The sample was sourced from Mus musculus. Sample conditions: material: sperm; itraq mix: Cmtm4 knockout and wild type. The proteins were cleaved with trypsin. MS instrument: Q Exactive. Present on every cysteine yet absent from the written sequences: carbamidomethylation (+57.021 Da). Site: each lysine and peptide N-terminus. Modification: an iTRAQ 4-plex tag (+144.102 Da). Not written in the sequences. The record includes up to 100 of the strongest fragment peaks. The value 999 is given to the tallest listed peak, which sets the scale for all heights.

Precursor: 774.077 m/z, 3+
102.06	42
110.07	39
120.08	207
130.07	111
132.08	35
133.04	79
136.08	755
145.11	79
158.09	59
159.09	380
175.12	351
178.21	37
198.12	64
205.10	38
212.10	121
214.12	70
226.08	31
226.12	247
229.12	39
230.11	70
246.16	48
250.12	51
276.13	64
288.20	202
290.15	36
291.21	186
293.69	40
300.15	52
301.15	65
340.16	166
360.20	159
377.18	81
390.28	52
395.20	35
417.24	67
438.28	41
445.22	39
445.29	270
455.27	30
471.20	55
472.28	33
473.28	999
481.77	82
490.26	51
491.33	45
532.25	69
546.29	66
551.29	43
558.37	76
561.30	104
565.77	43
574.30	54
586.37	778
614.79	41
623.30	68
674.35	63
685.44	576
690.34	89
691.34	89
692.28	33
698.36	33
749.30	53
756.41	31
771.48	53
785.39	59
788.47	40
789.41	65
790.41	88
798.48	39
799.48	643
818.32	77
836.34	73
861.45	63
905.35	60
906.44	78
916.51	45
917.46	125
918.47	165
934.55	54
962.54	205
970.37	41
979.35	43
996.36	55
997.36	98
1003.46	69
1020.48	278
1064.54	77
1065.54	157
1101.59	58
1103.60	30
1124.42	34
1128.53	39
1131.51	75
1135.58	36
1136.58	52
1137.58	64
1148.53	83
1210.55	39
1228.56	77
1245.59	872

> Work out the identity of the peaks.
175.12: y1+, 288.20: y2+, 417.24: y3+, 546.29: y4+, 674.35: y5+, 906.44: y7+, 1020.48: y8+, 1148.53: y9+, 1245.59: y10+, 623.30: y10++, 246.16: b1+, 360.20: b2+, 473.28: b3+, 586.37: b4+, 685.44: b5+, 799.48: b6+, 962.54: b7+, 158.09: y1-NH3+, 1003.46: y8-NH3+, 1131.51: y9-NH3+, 565.77: y9-H2O++, 1228.56: y10-NH3+, 614.79: y10-NH3++, 455.27: b3-H2O+, 445.29: a3+, 558.37: a4+, 771.48: a6+, 934.55: a7+, 198.12: int(PQ-CO), 212.10: int(TQ-H2O), 214.12: int(VN), 226.12: int(PQ), 230.11: int(TQ), 340.16: int(PQN), 471.20: int(PQNM), 490.26: int(IVNY), 102.06: immonium E, 136.08: immonium Y, 145.11: whole tag

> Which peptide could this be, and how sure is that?
TNLIVNYLPQNMTQEELR [very high]

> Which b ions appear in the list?
b1, b2, b3, b4, b5, b6 and b7.

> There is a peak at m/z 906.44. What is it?
m/z 906.44 corresponds to y7+, i.e. the last 7 residues (MTQEELR), charge 1+.